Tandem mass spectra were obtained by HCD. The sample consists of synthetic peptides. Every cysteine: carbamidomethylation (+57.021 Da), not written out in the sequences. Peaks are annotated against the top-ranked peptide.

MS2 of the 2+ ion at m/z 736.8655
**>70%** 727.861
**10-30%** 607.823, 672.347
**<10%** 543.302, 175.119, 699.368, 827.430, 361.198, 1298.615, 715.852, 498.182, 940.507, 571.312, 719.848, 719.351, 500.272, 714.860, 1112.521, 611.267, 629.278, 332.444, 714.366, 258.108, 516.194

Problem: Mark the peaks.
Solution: 175.119: y1; 361.198: y2; 543.302: y8++; 607.823: y9++; 672.347: y10++; 516.194: b4; 629.278: b5; 1298.615: b10; 500.272: y3-NH3; 571.312: y4-NH3; 699.368: y5-NH3; 827.430: y6-NH3; 940.507: y7-NH3; 498.182: b4-H2O; 611.267: b5-H2O; 727.861: precursor-H2O++; 258.108: int. EQ

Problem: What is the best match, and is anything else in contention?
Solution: EEEQLQQARWR (confident, 99%)